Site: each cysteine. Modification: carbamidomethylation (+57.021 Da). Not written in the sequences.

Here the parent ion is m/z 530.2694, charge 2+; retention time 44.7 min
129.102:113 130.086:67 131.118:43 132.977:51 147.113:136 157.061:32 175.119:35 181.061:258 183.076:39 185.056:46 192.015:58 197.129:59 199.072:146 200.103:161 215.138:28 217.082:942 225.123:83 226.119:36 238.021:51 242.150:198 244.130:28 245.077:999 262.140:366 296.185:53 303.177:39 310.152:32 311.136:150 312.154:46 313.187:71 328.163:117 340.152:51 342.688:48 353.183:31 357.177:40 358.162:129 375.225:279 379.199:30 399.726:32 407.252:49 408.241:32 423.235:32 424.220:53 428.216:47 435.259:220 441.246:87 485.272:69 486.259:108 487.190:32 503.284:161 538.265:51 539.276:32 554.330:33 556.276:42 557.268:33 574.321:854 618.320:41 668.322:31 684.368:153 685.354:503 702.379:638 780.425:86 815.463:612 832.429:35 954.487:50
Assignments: 147.113 is y1 | 262.140 is y2 | 375.225 is y3 | 503.284 is y4 | 574.321 is y5 | 702.379 is y6 | 815.463 is y7 | 245.077 is b2 | 358.162 is b3 | 129.102 is y1-H2O | 130.086 is y1-NH3 | 244.130 is y2-H2O | 485.272 is y4-H2O | 486.259 is y4-NH3 | 684.368 is y6-H2O | 685.354 is y6-NH3 | 342.688 is y6-H2O 2+ | 399.726 is y7-NH3 2+ | 340.152 is b3-H2O | 217.082 is a2 | 200.103 is int QA | 242.150 is int LQ | 313.187 is int LQA | 328.163 is int QAQ | 357.177 is int QID | 428.216 is int AQID | 441.246 is int LQAQ
Candidate: DELQAQIDK
Certainty: very high, 99%
Competing matches: nothing close
Modifications: none; Monoisotopic mass: 1058.5244 Da; Error: -0.1 ppm; Bonds covered: 7 of 8; Taxon: Mycobacterium tuberculosis; Residues the ladder does not order: D1-E2

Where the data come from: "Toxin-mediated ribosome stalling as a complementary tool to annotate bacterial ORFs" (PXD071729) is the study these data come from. The sample analysed here came from Mycobacterium tuberculosis H37Rv. Digested with trypsin. These spectra were measured on Orbitrap Eclipse.